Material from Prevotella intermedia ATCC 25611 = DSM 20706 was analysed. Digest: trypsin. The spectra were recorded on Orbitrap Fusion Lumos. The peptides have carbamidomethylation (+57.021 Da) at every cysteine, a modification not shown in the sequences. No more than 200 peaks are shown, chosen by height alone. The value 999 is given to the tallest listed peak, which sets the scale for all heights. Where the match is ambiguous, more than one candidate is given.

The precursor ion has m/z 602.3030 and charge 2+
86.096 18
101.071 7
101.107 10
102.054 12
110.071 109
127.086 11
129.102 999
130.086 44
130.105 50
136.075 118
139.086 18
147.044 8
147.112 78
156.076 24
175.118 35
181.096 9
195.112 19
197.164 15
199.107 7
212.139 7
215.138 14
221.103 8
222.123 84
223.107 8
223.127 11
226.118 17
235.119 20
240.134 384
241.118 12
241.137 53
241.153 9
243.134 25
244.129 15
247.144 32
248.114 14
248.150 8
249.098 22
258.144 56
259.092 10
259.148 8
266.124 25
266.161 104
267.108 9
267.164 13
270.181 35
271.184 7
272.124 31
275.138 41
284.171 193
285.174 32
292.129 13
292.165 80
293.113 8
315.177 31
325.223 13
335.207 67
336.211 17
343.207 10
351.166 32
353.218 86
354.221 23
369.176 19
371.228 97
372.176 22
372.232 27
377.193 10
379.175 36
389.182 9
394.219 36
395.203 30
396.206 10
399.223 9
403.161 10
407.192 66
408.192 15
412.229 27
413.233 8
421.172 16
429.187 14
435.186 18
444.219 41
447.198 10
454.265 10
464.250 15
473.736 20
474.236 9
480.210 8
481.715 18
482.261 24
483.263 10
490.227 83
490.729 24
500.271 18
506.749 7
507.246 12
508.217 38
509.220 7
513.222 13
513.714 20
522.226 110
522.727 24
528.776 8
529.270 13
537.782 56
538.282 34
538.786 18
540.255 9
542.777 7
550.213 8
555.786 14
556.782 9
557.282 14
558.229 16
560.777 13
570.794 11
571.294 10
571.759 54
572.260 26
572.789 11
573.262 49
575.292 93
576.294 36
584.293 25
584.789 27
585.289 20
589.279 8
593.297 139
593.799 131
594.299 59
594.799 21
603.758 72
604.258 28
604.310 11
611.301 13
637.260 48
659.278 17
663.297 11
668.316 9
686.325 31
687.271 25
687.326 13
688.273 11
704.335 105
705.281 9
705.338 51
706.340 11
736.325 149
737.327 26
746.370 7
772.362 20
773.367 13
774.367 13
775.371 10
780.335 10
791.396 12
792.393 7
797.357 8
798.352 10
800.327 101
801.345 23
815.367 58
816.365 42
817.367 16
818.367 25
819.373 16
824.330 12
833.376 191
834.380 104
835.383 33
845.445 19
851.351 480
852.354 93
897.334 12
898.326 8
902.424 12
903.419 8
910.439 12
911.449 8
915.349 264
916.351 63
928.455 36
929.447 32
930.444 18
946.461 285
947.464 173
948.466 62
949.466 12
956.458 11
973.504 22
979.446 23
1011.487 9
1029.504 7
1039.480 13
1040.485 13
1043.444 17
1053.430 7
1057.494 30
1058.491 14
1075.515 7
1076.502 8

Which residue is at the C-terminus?
Residue: lysine (K).

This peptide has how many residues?
The peptide is 9 residues long.

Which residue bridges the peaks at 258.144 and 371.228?
The spacing of 113.084 matches leucine or isoleucine (L/I), whose residue mass is 113.084.

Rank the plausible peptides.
{"EKLEEYQHK": "99%"}

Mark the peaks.
  147.11 y1+
  284.17 y2+
  412.23 y3+
  575.29 y4+
  704.34 y5+
  833.38 y6+
  946.46 y7+
  473.74 y7++
  537.78 y8++
  258.14 b2+
  371.23 b3+
  500.27 b4+
  1057.49 b8+
  129.10 y1-H2O+
  130.09 y1-NH3+
  266.16 y2-H2O+
  394.22 y3-H2O+
  395.20 y3-NH3+
  557.28 y4-H2O+
  686.33 y5-H2O+
  815.37 y6-H2O+
  928.46 y7-H2O+
  528.78 y8-H2O++
  529.27 y8-NH3++
  240.13 b2-H2O+
  241.12 b2-NH3+
  353.22 b3-H2O+
  482.26 b4-H2O+
  611.30 b5-H2O+
  774.37 b6-H2O+
  902.42 b7-H2O+
  1039.48 b8-H2O+
  102.05 a1+
  1029.50 a8+
  593.30 p-H2O++
  372.18 int LEE
  403.16 int EYQ-H2O
  421.17 int EYQ
  429.19 int YQH
  550.21 int EEYQ
  558.23 int EYQH
  86.10 immonium L/I
  101.07 immonium Q
  101.11 immonium K
  110.07 immonium H
  136.08 immonium Y
  130.11 y1-H2O+ isotope
  241.14 b2-H2O+ isotope
  259.15 b2+ isotope
  267.16 y2-H2O+ isotope
  285.17 y2+ isotope
  354.22 b3-H2O+ isotope
  372.23 b3+ isotope
  396.21 y3-NH3+ isotope
  413.23 y3+ isotope
  474.24 y7++ isotope
  483.26 b4-H2O+ isotope
  538.28 y8++ isotope
  538.79 y8++ 2nd isotope
  576.29 y4+ isotope
  593.80 p-H2O++ isotope
  594.30 p-H2O++ 2nd isotope
  594.80 p-H2O++ 3rd isotope
  687.33 y5-H2O+ isotope
  705.34 y5+ isotope
  706.34 y5+ 2nd isotope
  775.37 b6-H2O+ isotope
  816.37 y6-H2O+ isotope
  817.37 y6-H2O+ 2nd isotope
  834.38 y6+ isotope
  835.38 y6+ 2nd isotope
  903.42 b7-H2O+ isotope
  947.46 y7+ isotope
  948.47 y7+ 2nd isotope
  949.47 y7+ 3rd isotope
  1040.49 b8-H2O+ isotope
  1058.49 b8+ isotope

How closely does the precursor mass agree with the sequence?
Calc. m/z 602.3039, error -1.4 ppm.

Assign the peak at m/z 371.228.
Ion: b3+. m/z: 371.228. Corresponds to the first 3 residues (EKL), charge 1+.